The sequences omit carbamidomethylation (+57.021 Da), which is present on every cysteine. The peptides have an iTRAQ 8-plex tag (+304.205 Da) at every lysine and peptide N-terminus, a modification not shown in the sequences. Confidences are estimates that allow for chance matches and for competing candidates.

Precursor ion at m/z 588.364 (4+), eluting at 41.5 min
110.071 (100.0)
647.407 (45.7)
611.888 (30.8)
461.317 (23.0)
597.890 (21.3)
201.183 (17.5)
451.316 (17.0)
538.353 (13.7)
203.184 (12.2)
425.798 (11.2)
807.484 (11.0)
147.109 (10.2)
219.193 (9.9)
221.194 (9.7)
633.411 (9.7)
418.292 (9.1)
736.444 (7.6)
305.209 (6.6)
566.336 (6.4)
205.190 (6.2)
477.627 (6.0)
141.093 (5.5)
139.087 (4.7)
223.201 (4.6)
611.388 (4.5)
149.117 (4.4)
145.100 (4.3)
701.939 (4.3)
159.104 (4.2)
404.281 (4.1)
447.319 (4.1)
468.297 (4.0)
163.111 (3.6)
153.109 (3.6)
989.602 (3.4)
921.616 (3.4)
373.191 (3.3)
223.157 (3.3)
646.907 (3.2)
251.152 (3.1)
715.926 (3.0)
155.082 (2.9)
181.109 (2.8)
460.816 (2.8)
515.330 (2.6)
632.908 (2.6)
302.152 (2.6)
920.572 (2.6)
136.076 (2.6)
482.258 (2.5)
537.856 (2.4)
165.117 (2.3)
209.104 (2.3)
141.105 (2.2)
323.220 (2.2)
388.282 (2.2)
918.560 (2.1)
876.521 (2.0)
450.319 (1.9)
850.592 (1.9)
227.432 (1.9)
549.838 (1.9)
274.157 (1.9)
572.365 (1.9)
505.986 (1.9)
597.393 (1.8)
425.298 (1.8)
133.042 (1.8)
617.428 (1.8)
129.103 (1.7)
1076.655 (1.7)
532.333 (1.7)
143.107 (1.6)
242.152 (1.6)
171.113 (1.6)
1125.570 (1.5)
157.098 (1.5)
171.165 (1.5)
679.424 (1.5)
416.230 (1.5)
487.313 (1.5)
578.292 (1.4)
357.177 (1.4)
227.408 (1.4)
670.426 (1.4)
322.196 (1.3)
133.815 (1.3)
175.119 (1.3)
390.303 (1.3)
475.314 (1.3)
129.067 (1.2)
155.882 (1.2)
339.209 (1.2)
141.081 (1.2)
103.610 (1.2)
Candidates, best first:
- IKAPGFAHLAGLDK | high
Mods: only the fixed ones
Theoretical neutral mass: 2349.4301 Da
Bonds covered: 12 of 13
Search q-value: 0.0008
Precursor neutral mass: 2349.427 Da
Residues whose order the peaks leave open: P4-G5
Assignments:
110.071,immonium H
129.067,AG internal
155.082,PG internal
171.113,GL internal
181.109,AH-CO internal
209.104,AH internal
305.209,cleaved tag
357.177,AGLD internal
390.303,a1
418.292,b1
425.798,b2^2
451.316,y1
461.317,b3^2
477.627,b8^3
538.353,b5^2
566.336,y2
611.888,b6^2
647.407,b7^2
679.424,y3
715.926,b8^2
736.444,y4
807.484,y5
850.592,b2
920.572,y6
921.616,b3

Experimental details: Species sampled: Capra hircus. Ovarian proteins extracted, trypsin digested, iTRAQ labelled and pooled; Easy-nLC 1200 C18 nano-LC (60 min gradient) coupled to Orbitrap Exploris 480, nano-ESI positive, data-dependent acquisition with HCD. Sample details: strain: Anhui white goat; material: ovary; itraq mix: prepubertal and pubertal ovaries. The sample was digested using trypsin.